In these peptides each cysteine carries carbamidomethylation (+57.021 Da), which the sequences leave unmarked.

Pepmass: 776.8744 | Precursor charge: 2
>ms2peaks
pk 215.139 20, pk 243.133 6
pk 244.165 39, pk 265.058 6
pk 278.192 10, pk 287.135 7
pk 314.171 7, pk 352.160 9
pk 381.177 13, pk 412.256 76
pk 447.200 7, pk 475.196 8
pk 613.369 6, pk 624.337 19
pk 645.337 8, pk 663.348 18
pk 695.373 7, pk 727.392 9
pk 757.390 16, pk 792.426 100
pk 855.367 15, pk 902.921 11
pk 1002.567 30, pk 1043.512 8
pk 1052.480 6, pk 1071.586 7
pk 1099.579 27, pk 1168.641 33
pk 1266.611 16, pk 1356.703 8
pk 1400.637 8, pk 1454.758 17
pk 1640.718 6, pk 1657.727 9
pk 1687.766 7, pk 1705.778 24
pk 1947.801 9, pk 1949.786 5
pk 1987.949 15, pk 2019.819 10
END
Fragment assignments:
mz,ion
244.165,y2
265.058,internal PS[Phospho]
287.135,b4
381.177,internal PAPD
412.256,y4
475.196,internal PS[Phospho]PL
624.337,y6
663.348,b8-H3PO4
695.373,y7
792.426,y8
1002.567,y10
1043.512,b12-H3PO4
1071.586,y11-H3PO4
1168.641,y12-H3PO4
1266.611,y12
Best candidate: AAGSPS[Phospho]PLPAPDPAPK
Posterior probability: 99%
Modifications: phosphorylation on S6
Matched intensity: 58%
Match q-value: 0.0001
Protein match: Tether containing UBX domain for GLUT4 (ASPSCR1, Q9BZE9)
Protein positions: 497-512
Species: Homo sapiens
Neutral mass: 1551.734 Da
Stretches of unproven order: A1-S4, P5-S6, P7-L8, P11-D12, P13-A14, P15-K16

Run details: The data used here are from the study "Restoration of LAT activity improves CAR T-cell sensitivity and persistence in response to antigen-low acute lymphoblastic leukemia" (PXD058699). Sample: Homo sapiens. Digest: trypsin. The mass spectrometer used for acquisition was Q Exactive HF-X. The peak lists were processed by MaxQuant, which moves fragments of known charge to their 1+ m/z.